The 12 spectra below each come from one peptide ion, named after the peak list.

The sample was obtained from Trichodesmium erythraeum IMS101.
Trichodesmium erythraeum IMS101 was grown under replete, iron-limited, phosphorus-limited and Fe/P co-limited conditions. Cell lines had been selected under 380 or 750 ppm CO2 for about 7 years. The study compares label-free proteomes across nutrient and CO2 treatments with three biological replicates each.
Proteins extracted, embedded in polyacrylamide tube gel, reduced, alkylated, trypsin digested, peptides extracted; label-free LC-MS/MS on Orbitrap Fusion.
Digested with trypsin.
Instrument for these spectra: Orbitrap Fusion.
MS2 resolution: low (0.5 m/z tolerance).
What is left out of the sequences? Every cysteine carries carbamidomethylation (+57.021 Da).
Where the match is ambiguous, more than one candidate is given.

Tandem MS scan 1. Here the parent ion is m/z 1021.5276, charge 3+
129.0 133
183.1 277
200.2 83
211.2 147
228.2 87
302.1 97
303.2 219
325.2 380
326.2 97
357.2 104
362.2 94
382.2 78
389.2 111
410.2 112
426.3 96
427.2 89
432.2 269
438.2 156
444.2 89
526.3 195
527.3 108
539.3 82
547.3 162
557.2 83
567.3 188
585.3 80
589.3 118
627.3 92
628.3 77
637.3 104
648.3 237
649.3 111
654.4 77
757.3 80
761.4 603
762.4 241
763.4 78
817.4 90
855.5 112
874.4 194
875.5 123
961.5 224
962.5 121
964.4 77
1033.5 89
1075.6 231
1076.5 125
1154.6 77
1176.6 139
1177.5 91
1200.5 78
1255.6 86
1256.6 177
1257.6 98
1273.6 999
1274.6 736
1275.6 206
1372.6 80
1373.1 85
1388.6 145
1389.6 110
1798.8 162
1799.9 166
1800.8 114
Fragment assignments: y2 +QR at 303.2, y3 +E at 432.2, y4 +D at 547.3, y5 +T at 648.3, y6 +L at 761.4, y7 +I at 874.4, y8 +S at 961.5, y9 +N at 1075.6, y10 +T at 1176.6, y11 +P at 1273.6, y12 +D at 1388.6, y16 at 1798.8, b7 at 757.3, y11-H2O at 1255.6, y11-NH3 at 1256.6, b3-H2O at 302.1, b6-NH3 at 627.3, a4 at 389.2, y11^2 or y17-H2O^3 at 637.3, y5+i at 649.3, y6+i at 762.4, y7+i at 875.5, y8+i at 962.5, y9+i at 1076.5, y10+i at 1177.5, y11-NH3+i at 1257.6, y11+i at 1274.6, y12+i at 1389.6, y16+i at 1799.9
First choice: ATFPINIESYKPLSLDPTNSILTDEQR
Chance of being right: 99%
Mods: none
Chemical formula: C136H216N34O46
Calculated monoisotopic mass: 3061.5608 Da
Mass error: +0.1 ppm
Bond coverage: 13 of 26
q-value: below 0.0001
Protein match: Transketolase-like (Tery_0721, Q118C1)
Organism: Trichodesmium erythraeum
Precursor neutral mass: 3061.561 Da
Residues the ladder does not order: A1-I7, E8-K11, P12-L15, Q26-R27

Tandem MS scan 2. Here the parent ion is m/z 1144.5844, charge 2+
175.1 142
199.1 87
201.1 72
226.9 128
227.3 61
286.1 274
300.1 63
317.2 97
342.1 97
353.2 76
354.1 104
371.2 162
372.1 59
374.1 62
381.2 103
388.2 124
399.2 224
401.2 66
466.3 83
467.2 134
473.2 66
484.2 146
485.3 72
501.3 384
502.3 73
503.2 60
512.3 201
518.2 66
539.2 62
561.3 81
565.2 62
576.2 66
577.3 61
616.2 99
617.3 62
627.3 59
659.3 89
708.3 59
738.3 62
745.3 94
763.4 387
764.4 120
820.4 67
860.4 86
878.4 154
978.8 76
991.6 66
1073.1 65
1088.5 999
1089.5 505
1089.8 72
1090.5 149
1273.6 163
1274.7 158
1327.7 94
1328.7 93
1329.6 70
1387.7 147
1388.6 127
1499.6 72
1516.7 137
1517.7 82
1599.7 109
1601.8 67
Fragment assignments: y1 +R at 175.1, y3 +AA at 317.2, y4 +A at 388.2, y5 +L at 501.3, y6 +D at 616.2, y7 +F at 763.4, y8 +D at 878.4, y9 +L at 991.6, y10 +P at 1088.5, y12 +GQ at 1273.6, y13 +N at 1387.7, y14 +E at 1516.7, b3 +LGD at 286.1, b4 +I at 399.2, b5 +L at 512.3, y3-NH3 at 300.1, y7-H2O at 745.3, y8-H2O at 860.4, y14-NH3 at 1499.6, b4-H2O at 381.2, a4 at 371.2, a5 or y5-NH3 at 484.2, y5+i at 502.3, y7+i at 764.4, y10+i at 1089.5, y12+i at 1274.7, y13+i at 1388.6, y14+i at 1517.7
First choice: LGDILLM(+15.99)ENGQPLDFDLAAAR
Chance of being right: 99%
Mods: oxidation on M7
Chemical formula: C100H162N26O33S
Calculated monoisotopic mass: 2287.1518 Da
Mass error: +1.1 ppm
Bond coverage: 15 of 20
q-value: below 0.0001
Protein match: Arginine biosynthesis bifunctional protein ArgJ (argJ, Q11AB4)
Organism: Trichodesmium erythraeum
Precursor neutral mass: 2287.154 Da
Residues the ladder does not order: L1-D3, L6-M7, G10-Q11

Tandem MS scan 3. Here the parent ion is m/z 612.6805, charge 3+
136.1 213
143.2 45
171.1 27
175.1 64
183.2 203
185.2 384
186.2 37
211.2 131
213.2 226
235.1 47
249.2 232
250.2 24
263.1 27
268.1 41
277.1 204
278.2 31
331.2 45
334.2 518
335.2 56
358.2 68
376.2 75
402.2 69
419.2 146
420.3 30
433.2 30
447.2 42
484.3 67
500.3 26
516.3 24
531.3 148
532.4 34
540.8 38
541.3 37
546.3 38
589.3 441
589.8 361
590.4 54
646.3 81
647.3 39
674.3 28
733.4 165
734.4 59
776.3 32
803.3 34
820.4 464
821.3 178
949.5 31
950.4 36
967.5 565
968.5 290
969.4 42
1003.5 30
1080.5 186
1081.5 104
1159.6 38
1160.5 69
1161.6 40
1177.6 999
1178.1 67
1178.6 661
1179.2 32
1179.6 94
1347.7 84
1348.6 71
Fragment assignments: y1 +R at 175.1, y3 +VK at 402.2, y4 +E at 531.3, y5 +D at 646.3, y6 +S at 733.4, y7 +S at 820.4, y8 +F at 967.5, y8^2 at 484.3, y9 +L at 1080.5, y9^2 at 540.8, y10 +P at 1177.6, y10^2 at 589.3, y12 +GL at 1347.7, y12^2 at 674.3, b2 +IV at 213.2, b3 +Y at 376.2, b5 +LG at 546.3, y8-H2O at 949.5, y8-NH3 at 950.4, y10-H2O at 1159.6, y10-NH3 at 1160.5, b3-H2O at 358.2, a2 at 185.2, imm. Y at 136.1, y4+i at 532.4, y5+i at 647.3, y6+i at 734.4, y7+i at 821.3, y8+i at 968.5, y9+i at 1081.5, y10-NH3+i at 1161.6, y12+i at 1348.6
First choice: IVYLGLPLFSSDEVKR
Chance of being right: 99%
Mods: none
Chemical formula: C86H138N20O24
Calculated monoisotopic mass: 1835.0193 Da
Mass error: +0.2 ppm
Bond coverage: 13 of 15
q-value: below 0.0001
Protein match: ATP-dependent Clp protease proteolytic subunit (Tery_1246, Q116I1)
Organism: Trichodesmium erythraeum
Precursor neutral mass: 1835.020 Da
Residues the ladder does not order: I1-V2, V14-K15

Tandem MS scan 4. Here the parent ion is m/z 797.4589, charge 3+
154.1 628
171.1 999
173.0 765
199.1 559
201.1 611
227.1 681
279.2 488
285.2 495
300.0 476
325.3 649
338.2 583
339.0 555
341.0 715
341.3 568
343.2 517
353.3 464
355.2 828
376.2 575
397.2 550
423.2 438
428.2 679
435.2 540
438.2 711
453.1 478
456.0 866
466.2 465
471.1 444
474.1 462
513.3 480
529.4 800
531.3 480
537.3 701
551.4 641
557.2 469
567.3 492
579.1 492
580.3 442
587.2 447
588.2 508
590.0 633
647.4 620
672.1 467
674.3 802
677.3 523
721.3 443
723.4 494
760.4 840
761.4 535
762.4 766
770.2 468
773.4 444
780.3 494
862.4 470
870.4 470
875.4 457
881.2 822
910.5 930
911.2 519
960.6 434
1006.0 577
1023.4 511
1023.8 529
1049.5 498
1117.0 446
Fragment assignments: y6 at 674.3, y7 +V at 773.4, y8 +H at 910.5, y9 +I at 1023.8, y12^2 +SEI at 677.3, y16^2 at 862.4, b2 +IL at 227.1, a2 at 199.1
First choice: ILGVSVVGNQASEIIHVMALAIR
Chance of being right: 90%
Mods: none
Chemical formula: C106H184N30O30S
Calculated monoisotopic mass: 2389.3515 Da
Mass error: +1.4 ppm
Bond coverage: 7 of 22
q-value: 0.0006
Protein match: Pyridine nucleotide-disulphide oxidoreductase dimerisation region (Tery_1612, Q115D3)
Organism: Trichodesmium erythraeum
Precursor neutral mass: 2389.355 Da
Residues the ladder does not order: G3-V7, G8-A11, S12-I14, M18-R23

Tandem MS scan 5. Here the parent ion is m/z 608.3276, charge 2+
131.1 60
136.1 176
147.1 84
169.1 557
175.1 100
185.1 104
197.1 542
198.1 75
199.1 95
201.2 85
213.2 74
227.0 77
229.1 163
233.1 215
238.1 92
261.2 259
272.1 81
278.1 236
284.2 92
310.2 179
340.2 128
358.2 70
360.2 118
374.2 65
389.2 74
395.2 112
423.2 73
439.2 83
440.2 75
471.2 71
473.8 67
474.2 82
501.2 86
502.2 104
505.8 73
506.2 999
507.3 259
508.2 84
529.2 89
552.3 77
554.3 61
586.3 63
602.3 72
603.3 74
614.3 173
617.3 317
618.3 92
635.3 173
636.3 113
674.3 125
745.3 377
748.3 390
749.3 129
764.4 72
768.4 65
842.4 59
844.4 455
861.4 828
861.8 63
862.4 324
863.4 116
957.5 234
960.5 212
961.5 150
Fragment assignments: y1 +K at 147.1, y2 +M at 278.1, y4 +PM at 506.2, y5 +E at 635.3, y6 +L at 748.3, y7 +L at 861.4, y8 +V at 960.5, y9^2 +P at 529.2, y2-NH3 at 261.2, y7-NH3 at 844.4, b3-H2O at 238.1, a2 at 131.1, y4+i at 507.3, y6+i at 749.3, y8+i at 961.5
First choice: ASPVLLEPMMK
Chance of being right: 99%
Mods: none
Chemical formula: C54H94N12O15S2
Calculated monoisotopic mass: 1214.6403 Da
Mass error: +0.3 ppm
Bond coverage: 8 of 10
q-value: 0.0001
Protein match: Elongation factor G 1 (fusA1, Q118Z3)
Organism: Trichodesmium erythraeum
Precursor neutral mass: 1214.641 Da
Residues the ladder does not order: A1-S2, P8-M9

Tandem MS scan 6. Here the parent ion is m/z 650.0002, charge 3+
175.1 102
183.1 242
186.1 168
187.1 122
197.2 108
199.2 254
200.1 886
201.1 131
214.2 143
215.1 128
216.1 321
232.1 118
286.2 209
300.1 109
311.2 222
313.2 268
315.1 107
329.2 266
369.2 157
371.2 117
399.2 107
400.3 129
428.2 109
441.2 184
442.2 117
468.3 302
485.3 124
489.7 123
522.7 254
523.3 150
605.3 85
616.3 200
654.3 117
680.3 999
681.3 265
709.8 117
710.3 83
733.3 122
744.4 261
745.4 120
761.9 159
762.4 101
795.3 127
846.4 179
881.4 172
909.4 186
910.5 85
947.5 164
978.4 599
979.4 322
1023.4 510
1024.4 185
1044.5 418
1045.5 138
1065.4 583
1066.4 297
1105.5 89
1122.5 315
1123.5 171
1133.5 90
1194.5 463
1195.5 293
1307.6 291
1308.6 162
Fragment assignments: y1 +R at 175.1, y2 +G at 232.1, y3 +H at 369.2, y4 +V at 468.3, y6 +PD at 680.3, y7 +D at 795.3, y8 +N at 909.4, y9 +N at 1023.4, y10 +V at 1122.5, b3 +LTN at 329.2, b4 +V at 428.2, y10-NH3 at 1105.5, b2-H2O at 197.2, b3-H2O at 311.2, a4 at 400.3, y6+i at 681.3, y8+i at 910.5, y9+i at 1024.4, y10+i at 1123.5
First choice: LTNVVADIVNNDPDVHGR
Chance of being right: 99%
Mods: none
Chemical formula: C82H134N26O29
Calculated monoisotopic mass: 1946.9810 Da
Mass error: -1.1 ppm
Bond coverage: 11 of 17
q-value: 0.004
Protein match: Alpha-1,4 glucan phosphorylase (Tery_3694, Q10YB9)
Organism: Trichodesmium erythraeum
Precursor neutral mass: 1946.979 Da
Residues the ladder does not order: L1-N3, V5-I8, P13-D14

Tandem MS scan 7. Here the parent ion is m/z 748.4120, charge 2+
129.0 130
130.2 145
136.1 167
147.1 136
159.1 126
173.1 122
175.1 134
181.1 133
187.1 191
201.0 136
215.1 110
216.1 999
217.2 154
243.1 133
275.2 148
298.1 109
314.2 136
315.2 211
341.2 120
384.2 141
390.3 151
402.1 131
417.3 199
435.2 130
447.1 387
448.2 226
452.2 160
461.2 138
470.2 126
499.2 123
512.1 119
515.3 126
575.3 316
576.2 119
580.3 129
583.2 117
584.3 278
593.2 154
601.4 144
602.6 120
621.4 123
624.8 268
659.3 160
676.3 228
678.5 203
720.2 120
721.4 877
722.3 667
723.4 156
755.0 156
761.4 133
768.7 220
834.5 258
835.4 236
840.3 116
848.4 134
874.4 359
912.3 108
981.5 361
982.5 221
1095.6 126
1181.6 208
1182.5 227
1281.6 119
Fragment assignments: y1 +K at 147.1, y2 +K at 275.2, y3 +D at 390.3, y6 +PSF at 721.4, y7 +L at 834.5, y8 +F at 981.5, y10 +SL at 1181.6, b2 +SQ at 216.1, b3 +V at 315.2, b4 +S at 402.1, b5 +L at 515.3, y1-H2O at 129.0, b3-NH3 at 298.1, b4-H2O at 384.2, y8+i at 982.5
First choice: SQVSLFLPSFDKK
Chance of being right: 99%
Mods: none
Chemical formula: C70H110N16O20
Calculated monoisotopic mass: 1494.8082 Da
Mass error: +0.8 ppm
Bond coverage: 9 of 12
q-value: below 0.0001
Protein match: Anion-transporting ATPase (Tery_0875, Q117P6)
Organism: Trichodesmium erythraeum
Precursor neutral mass: 1494.809 Da
Residues the ladder does not order: S1-Q2, P8-F10

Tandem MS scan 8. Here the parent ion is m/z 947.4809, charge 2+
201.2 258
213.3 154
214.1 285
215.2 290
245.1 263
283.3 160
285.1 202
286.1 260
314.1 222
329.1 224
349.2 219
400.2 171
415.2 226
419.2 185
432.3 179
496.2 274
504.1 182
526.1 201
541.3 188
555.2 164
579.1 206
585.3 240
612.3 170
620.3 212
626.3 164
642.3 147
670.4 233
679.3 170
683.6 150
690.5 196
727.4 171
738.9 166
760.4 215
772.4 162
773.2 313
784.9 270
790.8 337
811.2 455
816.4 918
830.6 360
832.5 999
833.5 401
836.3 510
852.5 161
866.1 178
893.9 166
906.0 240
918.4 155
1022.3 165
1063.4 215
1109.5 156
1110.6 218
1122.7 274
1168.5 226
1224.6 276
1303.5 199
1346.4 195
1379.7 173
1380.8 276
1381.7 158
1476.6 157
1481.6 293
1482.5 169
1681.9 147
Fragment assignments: y8 at 832.5, y11^2 +DYI at 612.3, y13 +GV at 1379.7, y13^2 at 690.5, b2 +NV at 214.1, b3 +A at 285.1, y6-H2O at 626.3, y7-H2O at 727.4, b6-NH3 at 555.2, y8+i at 833.5
First choice: NVAETGVDYISTSAPITR
Chance of being right: 90%
Mods: none
Chemical formula: C81H132N22O30
Calculated monoisotopic mass: 1892.9480 Da
Mass error: -0.4 ppm
Bond coverage: 5 of 17
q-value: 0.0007
Protein match: Probable nicotinate-nucleotide pyrophosphorylase [carboxylating] (Tery_4352, Q10WN0)
Organism: Trichodesmium erythraeum
Precursor neutral mass: 1892.947 Da
Residues the ladder does not order: N1-V2, E4-T5, G6-V7, D8-I10, S11-R18

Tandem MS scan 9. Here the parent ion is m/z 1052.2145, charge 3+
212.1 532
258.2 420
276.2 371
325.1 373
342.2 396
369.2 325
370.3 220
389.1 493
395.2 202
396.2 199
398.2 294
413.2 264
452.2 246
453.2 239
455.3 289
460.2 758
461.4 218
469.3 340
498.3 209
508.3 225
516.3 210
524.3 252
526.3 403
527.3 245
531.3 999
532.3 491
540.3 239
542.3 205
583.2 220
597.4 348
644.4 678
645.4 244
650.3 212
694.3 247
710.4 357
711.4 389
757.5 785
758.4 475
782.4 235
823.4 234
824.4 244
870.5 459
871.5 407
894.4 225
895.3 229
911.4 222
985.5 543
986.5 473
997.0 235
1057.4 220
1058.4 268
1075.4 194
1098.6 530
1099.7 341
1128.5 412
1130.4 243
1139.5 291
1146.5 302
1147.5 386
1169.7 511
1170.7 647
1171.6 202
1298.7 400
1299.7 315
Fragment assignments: y2 +EK at 276.2, y3 +I at 389.1, y4 +A at 460.2, y5 +A at 531.3, y6 +I at 644.4, y7 +L at 757.5, y8 +I at 870.5, y9 +D at 985.5, y10 +L at 1098.6, y11 +A at 1169.7, y12 +E at 1298.7, b5 at 398.2, b12 at 1075.4, b13 +A at 1146.5, b11-H2O at 894.4, b12-H2O at 1057.4, b13-H2O at 1128.5, y4+i at 461.4, y6+i at 645.4, y7+i at 758.4, y10+i at 1099.7, y12+i at 1299.7
First choice: GLLGGVGDEGGYAPNLGSNQEALDILIAAIEK
Chance of being right: 90%
Mods: none
Chemical formula: C138H224N36O48
Calculated monoisotopic mass: 3153.6194 Da
Mass error: +0.7 ppm
Bond coverage: 14 of 31
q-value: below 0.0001
Protein match: Enolase (eno, Q110V4)
Organism: Trichodesmium erythraeum
Precursor neutral mass: 3153.622 Da
Residues the ladder does not order: G1-G5, V6-Y12, P14-Q20, E31-K32

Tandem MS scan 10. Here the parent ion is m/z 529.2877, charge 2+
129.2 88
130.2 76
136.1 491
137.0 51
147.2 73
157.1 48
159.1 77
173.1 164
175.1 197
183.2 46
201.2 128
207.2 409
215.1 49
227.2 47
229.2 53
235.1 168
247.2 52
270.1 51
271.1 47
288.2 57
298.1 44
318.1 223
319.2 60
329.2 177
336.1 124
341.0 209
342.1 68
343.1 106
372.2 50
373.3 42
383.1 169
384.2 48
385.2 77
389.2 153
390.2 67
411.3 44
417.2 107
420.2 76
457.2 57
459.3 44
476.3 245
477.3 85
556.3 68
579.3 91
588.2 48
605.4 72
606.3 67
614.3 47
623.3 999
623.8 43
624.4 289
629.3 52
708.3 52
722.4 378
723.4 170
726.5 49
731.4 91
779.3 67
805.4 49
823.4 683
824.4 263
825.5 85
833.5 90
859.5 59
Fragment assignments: y1 +R at 175.1, y2 +L at 288.2, y3 +T at 389.2, y4 +S at 476.3, y5 +F at 623.3, y6 +V at 722.4, y7 +T at 823.4, b2 +AY at 235.1, b3 +T at 336.1, y1-H2O at 157.1, y2-H2O at 270.1, y3-NH3 at 372.2, y4-NH3 at 459.3, y5-H2O at 605.4, y7-H2O at 805.4, b3-H2O at 318.1, b4-H2O at 417.2, a2 at 207.2, imm. Y at 136.1, y4+i at 477.3, y6+i at 723.4, y7+i at 824.4
First choice: AYTVFSTLR
Chance of being right: 99%
Mods: none
Chemical formula: C49H76N12O14
Calculated monoisotopic mass: 1056.5604 Da
Mass error: +0.4 ppm
Bond coverage: 7 of 8
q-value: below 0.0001
Protein match: Glycosyl transferase, family 2 (Tery_1492, Q115P5)
Organism: Trichodesmium erythraeum
Precursor neutral mass: 1056.561 Da
Residues the ladder does not order: A1-Y2

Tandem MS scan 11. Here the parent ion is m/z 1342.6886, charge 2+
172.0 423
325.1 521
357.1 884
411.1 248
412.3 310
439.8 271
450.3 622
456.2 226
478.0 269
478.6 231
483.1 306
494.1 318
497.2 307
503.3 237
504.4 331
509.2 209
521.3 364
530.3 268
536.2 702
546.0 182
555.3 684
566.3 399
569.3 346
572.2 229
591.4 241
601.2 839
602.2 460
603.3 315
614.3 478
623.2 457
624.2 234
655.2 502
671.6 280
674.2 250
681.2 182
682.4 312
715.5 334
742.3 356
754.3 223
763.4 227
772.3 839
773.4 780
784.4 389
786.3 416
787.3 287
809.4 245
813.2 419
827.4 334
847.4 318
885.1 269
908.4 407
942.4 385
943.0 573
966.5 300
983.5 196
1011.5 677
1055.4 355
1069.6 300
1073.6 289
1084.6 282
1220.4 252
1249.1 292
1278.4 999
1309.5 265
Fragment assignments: y5 at 503.3, y7 +LV at 715.5, y8 +G at 772.3, y10 +AV at 942.4, y15^2 at 742.3, y8-H2O at 754.3, b4-H2O at 411.1, b8-NH3 at 827.4, y11 or b10-NH3 at 1055.4
First choice: AM(+15.99)PLDNSVDLEEIADLAVGLVGADLK
Chance of being right: 90%
Mods: oxidation on M2
Chemical formula: C116H194N28O42S
Calculated monoisotopic mass: 2683.3626 Da
Mass error: +0.0 ppm
Bond coverage: 5 of 25
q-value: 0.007
Protein match: Vesicle-fusing ATPase (Tery_2337, Q112L7)
Organism: Trichodesmium erythraeum
Precursor neutral mass: 2683.363 Da
Residues the ladder does not order: A1-E11, E12-L16, A17-V18, L20-V21, G22-K26

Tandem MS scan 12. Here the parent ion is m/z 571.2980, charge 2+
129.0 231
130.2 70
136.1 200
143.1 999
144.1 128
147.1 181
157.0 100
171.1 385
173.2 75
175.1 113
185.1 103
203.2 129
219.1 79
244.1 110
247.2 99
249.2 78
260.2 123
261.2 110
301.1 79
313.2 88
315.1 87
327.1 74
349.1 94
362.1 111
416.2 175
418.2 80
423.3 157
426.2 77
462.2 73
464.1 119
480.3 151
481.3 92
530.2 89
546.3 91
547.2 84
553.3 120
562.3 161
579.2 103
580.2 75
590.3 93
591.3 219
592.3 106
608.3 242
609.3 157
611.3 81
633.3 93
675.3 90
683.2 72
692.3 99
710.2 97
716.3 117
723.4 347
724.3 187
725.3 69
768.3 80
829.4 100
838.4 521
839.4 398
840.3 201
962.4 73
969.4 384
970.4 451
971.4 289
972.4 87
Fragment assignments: y1 +K at 147.1, y4 +YEN at 553.3, y5 +Y at 716.3, y6 +L at 829.4, b2 +LA at 185.1, b3 +Q at 313.2, b4 +L at 426.2, y1-H2O at 129.0, y2-NH3 at 244.1, a2 at 157.0, p-H2O^2 at 562.3, imm. Y at 136.1
First choice: LAQLYYENK
Chance of being right: 90%
Mods: none
Chemical formula: C53H80N12O16
Calculated monoisotopic mass: 1140.5815 Da
Mass error: -0.1 ppm
Bond coverage: 5 of 8
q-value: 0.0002
Protein match: ORC1/DEAH AAA+ ATPase domain-containing protein (Tery_1783, Q114N2)
Organism: Trichodesmium erythraeum
Precursor neutral mass: 1140.581 Da
Residues the ladder does not order: L1-A2, Y6-N8